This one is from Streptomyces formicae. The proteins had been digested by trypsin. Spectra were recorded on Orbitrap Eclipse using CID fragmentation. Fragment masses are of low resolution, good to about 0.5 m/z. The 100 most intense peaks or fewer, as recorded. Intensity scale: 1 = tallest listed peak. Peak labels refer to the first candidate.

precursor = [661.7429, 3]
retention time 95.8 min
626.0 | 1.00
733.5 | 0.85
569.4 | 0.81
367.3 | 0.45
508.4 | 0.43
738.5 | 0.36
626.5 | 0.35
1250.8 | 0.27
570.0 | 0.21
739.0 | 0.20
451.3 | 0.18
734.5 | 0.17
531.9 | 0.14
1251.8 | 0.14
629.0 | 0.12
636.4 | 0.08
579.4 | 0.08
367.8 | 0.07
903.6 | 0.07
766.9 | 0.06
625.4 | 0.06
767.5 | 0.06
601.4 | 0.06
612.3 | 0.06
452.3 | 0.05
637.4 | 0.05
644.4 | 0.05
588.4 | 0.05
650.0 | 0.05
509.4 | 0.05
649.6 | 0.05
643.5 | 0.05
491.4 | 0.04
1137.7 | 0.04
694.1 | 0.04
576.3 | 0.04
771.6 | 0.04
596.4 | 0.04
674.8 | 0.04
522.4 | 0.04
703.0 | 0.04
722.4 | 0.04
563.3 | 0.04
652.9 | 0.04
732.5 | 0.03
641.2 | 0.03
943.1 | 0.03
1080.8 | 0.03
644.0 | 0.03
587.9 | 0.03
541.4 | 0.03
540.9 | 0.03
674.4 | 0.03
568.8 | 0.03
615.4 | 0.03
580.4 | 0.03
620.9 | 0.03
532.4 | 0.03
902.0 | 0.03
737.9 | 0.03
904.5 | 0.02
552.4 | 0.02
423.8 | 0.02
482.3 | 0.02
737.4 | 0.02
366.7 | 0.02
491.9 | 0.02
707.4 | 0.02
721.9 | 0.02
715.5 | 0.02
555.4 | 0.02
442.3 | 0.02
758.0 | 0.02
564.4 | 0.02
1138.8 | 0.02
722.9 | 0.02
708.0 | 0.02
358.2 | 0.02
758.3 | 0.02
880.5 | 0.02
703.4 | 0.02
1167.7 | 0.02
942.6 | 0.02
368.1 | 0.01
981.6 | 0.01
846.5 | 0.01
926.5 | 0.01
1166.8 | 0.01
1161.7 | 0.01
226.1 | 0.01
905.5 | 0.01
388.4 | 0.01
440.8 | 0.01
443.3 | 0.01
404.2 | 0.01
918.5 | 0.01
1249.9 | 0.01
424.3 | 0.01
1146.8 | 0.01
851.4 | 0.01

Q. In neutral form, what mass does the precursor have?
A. With 1.00728 as the proton mass, (m/z − 1.00728) × 3 = 1982.207 Da.

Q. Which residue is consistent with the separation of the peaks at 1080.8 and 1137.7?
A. That is a gap of 56.9, so it matches glycine (G) (residue mass 57.0).

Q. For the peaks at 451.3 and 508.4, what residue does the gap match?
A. Measured gap 57.1 versus residue mass 57.0: a match to glycine (G).

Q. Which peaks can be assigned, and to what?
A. y1 +K(tmtpro) at 451.3; y2 +G at 508.4; y3 +A at 579.4; y4 +G at 636.4; y5 +P at 733.5; y5²⁺ at 367.3; y6²⁺ +L at 423.8; y7 +G at 903.6; y9²⁺ +TV at 552.4; b4 at 767.5; b7 +LTV at 1080.8; b7²⁺ at 540.9; b8 +G at 1137.7; b8²⁺ at 569.4; b9 +L at 1250.8; b9²⁺ at 626.0; b11²⁺ +PG at 703.0; b12²⁺ +A at 738.5; b13²⁺ +G at 766.9; y5-H2O at 715.5; b7-H2O²⁺ at 531.9; y2 iso1 at 509.4; y3 iso1 at 580.4; y5 iso1 at 734.5; y7 iso1 at 904.5; b8 iso1 at 1138.8; b9 iso1 at 1251.8

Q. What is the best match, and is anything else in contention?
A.
1. (tmtpro)-TTLFLTVGLPGAGK(tmtpro) (confidence 0.99)

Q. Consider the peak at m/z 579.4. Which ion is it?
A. m/z: 579.4 | Ion: y3 | Description: the last 3 residues (AGK), charge 1+

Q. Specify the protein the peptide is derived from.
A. Putative ATP/GTP-binding protein (KY5_0223c, A0A291Q0J0), residues 2 to 15.

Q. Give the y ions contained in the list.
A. y1, y2, y3, y4, y5, y6, y7 and y9.